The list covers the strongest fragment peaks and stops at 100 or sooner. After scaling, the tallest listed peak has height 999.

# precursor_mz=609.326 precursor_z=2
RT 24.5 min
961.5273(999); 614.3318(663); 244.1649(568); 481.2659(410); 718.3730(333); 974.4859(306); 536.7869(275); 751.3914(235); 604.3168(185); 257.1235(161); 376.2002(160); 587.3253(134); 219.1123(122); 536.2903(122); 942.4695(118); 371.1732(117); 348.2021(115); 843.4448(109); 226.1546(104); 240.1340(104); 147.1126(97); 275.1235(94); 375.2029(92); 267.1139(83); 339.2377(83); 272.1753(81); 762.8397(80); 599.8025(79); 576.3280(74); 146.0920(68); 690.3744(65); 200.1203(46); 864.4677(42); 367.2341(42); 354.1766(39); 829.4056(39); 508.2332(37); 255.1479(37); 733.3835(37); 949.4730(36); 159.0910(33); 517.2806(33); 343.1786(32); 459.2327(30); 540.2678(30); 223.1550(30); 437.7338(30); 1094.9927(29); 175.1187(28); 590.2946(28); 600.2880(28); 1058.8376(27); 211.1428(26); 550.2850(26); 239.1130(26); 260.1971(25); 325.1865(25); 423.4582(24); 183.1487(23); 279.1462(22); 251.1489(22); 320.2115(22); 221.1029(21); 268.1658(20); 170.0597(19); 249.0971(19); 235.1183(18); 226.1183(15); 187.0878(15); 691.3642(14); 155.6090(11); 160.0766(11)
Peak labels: 147.1126 is y1, 183.1487 is internal-PL-CO, 211.1428 is internal-PL, 223.1550 is internal-LH-CO, 226.1183 is internal-QP, 226.1546 is y2-H2O, 235.1183 is internal-HP, 239.1130 is b3-H2O, 240.1340 is internal-PAA, 244.1649 is y2, 251.1489 is internal-LH, 257.1235 is b3, 348.2021 is internal-PLH, 354.1766 is b4, 371.1732 is internal-PAAM, 375.2029 is y3, 376.2002 is y7^2, 481.2659 is y9^2, 517.2806 is y5, 536.7869 is y10-NH3^2, 576.3280 is a6, 587.3253 is internal-PLHPAA, 604.3168 is b6, 614.3318 is y6, 751.3914 is y7, 843.4448 is b9, 864.4677 is y8, 961.5273 is y9, 974.4859 is b10
Candidate sequences: {"GAQPLHPAAMPK": "high"}
Formula: C54H88N16O14S
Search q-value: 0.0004
Measured neutral mass: 1216.637 Da
Order not shown by the fragments: G1-Q3

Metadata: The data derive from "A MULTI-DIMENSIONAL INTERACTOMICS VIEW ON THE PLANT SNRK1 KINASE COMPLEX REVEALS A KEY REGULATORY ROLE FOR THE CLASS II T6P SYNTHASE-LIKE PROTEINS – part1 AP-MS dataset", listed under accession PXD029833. The biological material was derived from Arabidopsis thaliana. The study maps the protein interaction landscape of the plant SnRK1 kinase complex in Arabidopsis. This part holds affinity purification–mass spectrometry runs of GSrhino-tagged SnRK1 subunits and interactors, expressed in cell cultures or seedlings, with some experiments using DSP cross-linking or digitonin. The peptides come from proteins digested with trypsin.